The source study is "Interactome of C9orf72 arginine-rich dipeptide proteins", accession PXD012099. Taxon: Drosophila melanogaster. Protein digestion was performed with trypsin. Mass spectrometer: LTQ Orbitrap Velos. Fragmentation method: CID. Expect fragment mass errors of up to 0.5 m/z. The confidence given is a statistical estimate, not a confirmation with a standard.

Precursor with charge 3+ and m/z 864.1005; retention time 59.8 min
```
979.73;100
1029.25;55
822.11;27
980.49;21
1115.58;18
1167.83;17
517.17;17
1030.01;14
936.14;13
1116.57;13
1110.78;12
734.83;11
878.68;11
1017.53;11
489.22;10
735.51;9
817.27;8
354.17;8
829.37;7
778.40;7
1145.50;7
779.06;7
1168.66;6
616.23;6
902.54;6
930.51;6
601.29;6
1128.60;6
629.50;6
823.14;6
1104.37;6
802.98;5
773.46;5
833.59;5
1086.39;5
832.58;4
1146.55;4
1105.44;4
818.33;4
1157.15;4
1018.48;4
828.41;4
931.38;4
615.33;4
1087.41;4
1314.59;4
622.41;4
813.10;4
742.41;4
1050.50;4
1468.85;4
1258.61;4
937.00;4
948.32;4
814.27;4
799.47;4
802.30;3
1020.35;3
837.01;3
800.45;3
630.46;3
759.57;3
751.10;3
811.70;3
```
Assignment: QQNYVSDISSPLIQDEGDNKVLK
P(correct): 99%
Lower-ranked matches: none
Elemental formula: C111H180N30O41
Calculated mass: 2589.2922 Da
Share of listed intensity explained: 59%
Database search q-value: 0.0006
Order taken from the database: P11-L12, G17-K23
Identified fragments: 979.73 [y18(2+)], 1029.25 [y19(2+)], 822.11 [y15(2+)], 1167.83 [y21(2+)], 517.17 [b4-NH3], 936.14 [y17(2+)], 1110.78 [y20(2+)], 734.83 [y13(2+)], 878.68 [y16(2+)], 1017.53 [y9], 817.27 [b7-H2O], 354.17 [b3-NH3], 1145.50 [y10], 902.54 [y8], 930.51 [b8-H2O], 1128.60 [y10-NH3], 773.46 [y7], 1146.55 [y10 isotope], 615.33 [b5-H2O], 1314.59 [b12-H2O], 1468.85 [y13], 1258.61 [y11], 948.32 [b8]